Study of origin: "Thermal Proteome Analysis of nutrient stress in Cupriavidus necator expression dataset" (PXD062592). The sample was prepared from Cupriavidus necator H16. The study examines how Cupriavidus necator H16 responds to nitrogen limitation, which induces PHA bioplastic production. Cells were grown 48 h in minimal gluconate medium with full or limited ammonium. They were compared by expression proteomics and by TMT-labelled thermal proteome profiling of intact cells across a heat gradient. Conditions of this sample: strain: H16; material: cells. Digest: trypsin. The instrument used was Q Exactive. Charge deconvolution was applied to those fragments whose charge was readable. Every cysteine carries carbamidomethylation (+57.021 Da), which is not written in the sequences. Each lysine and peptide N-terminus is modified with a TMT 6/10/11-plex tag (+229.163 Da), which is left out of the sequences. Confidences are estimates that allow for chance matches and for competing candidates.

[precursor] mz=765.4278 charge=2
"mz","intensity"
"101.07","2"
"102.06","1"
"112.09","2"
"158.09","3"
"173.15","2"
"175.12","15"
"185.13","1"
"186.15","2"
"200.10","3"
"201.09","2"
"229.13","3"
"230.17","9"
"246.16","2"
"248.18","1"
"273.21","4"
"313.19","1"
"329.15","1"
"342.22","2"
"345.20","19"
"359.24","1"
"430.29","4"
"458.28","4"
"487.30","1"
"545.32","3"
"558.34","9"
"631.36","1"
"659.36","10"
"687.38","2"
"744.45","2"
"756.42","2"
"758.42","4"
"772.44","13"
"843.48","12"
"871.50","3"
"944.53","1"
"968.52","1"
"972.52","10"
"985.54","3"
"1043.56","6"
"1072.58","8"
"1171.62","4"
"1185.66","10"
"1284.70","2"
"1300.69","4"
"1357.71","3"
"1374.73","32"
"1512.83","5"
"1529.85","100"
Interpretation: DISNLAEAQLAR
Posterior probability: 99%
Chemical formula: C62[13C]4H113N18[15N]O22
Theoretical neutral mass: 1528.8412 Da
Mass error: -0.1 ppm
Matched intensity: 84%
Cleavages seen: 11 of 11
Source protein: DNA-directed RNA polymerase subunit beta (rpoB, Q0K606)
Position in protein: 859-870
Protein's organism: Cupriavidus necator
Precursor neutral mass: 1528.841 Da
Order not shown by the fragments: none
Fragment ions:
101.07: imm(Q)
102.06: imm(E)
112.09: imm(R-NH3)
158.09: y(1)-NH3
175.12: y(1)
185.13: int LA
200.10: int AQ
201.09: int AE
229.13: y(2)-NH3
230.17: whole tag
246.16: y(2)
313.19: int AQL
329.15: int EAQ
342.22: y(3)-NH3
345.20: b(1)
359.24: y(3)
430.29: a(2)
458.28: b(2)
487.30: y(4)
545.32: b(3)
558.34: y(5)
631.36: a(4)
659.36: b(4)
687.38: y(6)
744.45: a(5)
756.42: precursor-H2O^2
758.42: y(7)
772.44: b(5)
843.48: b(6)
871.50: y(8)
944.53: a(7)
968.52: y(9)-NH3
972.52: b(7)
985.54: y(9)
1043.56: b(8)
1072.58: y(10)
1171.62: b(9)
1185.66: y(11)
1284.70: b(10)
1529.85: precursor